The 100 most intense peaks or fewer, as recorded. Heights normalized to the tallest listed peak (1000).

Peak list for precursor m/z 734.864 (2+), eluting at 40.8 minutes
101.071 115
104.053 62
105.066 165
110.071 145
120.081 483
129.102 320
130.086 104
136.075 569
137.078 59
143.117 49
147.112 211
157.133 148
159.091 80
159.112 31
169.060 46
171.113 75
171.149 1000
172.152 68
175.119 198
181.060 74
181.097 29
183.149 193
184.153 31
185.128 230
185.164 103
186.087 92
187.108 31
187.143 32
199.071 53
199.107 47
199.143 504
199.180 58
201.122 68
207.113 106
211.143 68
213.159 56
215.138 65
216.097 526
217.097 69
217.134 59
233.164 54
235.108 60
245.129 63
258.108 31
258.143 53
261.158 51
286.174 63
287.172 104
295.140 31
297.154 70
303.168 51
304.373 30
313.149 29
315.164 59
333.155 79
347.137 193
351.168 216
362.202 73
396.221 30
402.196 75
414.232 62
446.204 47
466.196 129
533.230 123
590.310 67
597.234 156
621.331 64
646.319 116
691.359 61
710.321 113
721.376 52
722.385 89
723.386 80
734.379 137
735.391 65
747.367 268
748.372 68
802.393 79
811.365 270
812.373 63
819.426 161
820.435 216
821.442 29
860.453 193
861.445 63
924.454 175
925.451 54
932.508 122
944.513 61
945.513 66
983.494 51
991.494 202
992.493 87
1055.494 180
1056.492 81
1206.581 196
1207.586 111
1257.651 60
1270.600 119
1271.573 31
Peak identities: y1 at 147.11 | y3 at 351.17 | y4 at 466.20 | y5 at 597.23 | y6 at 710.32 | y7 at 811.37 | y8 at 924.45 | y9 at 1055.49 | y11 at 1270.60 | b2 at 199.14 | b3 at 286.17 | b4 at 414.23 | y1-H2O at 129.10 | y1-NH3 at 130.09 | y3-CH4SO at 287.17 | y4-CH4SO at 402.20 | y6-CH4SO at 646.32 | y7-CH4SO at 747.37 | y8-CH4SO at 860.45 | y9-CH4SO at 991.49 | y11-CH4SO at 1206.58 | b4-H2O at 396.22 | a2 at 171.15 | int(VSQ-H2O) at 297.15 | int(VSQ) at 315.16 | int(SQM) at 347.14 | int(VSQM) at 446.20 | immonium Q at 101.07 | immonium M at 104.05 | a2 iso1 at 172.15 | y7-CH4SO iso1 at 748.37 | y7 iso1 at 812.37 | y8 iso1 at 925.45 | y9-CH4SO iso1 at 992.49 | y9 iso1 at 1056.49 | y11-CH4SO iso1 at 1207.59
Likeliest peptide: VVSQMLTLMDGM[Oxidation]K [confident, 99%]
Molecular formula: C61H109N15O20S3; Theoretical neutral mass: 1467.7135 Da; Intensity explained: 48%; Backbone bonds with an ion: 10 of 12; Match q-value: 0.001; Order taken from the database: G11-M12

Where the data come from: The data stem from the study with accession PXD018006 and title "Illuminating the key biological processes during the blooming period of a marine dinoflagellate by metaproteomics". Biological source: Prorocentrum donghaiense. Trypsin digestion, Strata-X C18 desalting, high-pH reversed-phase fractionation into 10 fractions, each analysed twice by nano-LC-MS/MS on a Q Exactive HF, data-dependent top-30 acquisition, label-free. Sample conditions: material: cells (field phytoplankton); setting: coastal sea, dinoflagellate bloom area; extract: tryptic peptides, high-pH reversed-phase fraction. Peptides were generated by digestion with trypsin. Peptides were fragmented with HCD and the spectra were recorded on Q Exactive HF.